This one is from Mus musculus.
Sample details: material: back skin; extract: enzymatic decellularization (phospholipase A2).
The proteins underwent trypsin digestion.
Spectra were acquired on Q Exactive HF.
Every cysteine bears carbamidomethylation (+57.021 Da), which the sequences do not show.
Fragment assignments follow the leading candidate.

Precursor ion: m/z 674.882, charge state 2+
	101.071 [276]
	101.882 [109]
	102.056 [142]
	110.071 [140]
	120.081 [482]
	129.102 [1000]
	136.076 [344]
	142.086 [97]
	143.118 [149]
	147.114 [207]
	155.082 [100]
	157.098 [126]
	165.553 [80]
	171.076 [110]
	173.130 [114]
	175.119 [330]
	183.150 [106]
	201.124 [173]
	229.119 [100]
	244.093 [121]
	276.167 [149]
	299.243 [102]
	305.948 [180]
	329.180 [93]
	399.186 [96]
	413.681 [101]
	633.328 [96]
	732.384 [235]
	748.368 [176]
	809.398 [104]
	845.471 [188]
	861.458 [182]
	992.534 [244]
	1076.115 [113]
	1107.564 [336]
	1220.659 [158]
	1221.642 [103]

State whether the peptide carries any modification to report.
Yes, the peptide carries deamidation on N8.

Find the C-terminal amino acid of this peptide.
That is arginine (R).

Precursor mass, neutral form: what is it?
Neutral mass: 1347.749 Da; formula: (m/z − 1.00728) × 2.

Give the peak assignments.
y1 (175.119), y2 (276.167), y5 (633.328), y6 (732.384), y7 (845.471), y8 (992.534), y9 (1107.564), y10 (1220.659), immonium E (102.056), immonium F (120.081)

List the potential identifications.
KLDFIVLN[Deamidated]ETR [0.90]

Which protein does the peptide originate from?
Dipeptidyl peptidase 4 (Dpp4, P28843), residues 507 to 517.